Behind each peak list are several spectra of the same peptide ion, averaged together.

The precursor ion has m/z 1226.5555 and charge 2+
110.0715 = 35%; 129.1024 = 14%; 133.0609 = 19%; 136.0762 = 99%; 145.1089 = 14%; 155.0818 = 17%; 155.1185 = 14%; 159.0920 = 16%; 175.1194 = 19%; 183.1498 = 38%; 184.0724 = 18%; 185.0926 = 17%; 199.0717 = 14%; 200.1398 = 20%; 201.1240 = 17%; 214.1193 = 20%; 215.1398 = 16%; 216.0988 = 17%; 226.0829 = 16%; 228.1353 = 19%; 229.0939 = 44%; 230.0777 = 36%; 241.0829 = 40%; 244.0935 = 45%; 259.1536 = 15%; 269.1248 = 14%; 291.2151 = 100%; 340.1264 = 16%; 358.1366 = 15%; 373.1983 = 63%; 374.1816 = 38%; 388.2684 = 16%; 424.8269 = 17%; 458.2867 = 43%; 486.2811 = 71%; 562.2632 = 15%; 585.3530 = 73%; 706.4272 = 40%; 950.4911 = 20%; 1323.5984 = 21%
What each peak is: 136.0762 = imm Y, 145.1089 = cleaved tag, 175.1194 = y1, 259.1536 = b1, 373.1983 = b2, 458.2867 = a3, 486.2811 = b3, 585.3530 = b4, 706.4272 = y6, 950.4911 = y8, 1323.5984 = y11
Sequence: [iTRAQ4plex]-NNIVYVS[Phospho]DEEDEDLISAFR
ID confidence: 60%
Competing matches: [iTRAQ4plex]-NNIVY[Phospho]VSDEEDEDLISAFR (confidence 30%)
Too few site-determining ions to place the modification firmly.

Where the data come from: Organism of origin: Plasmodium falciparum. Spectra were acquired by HCD fragmentation.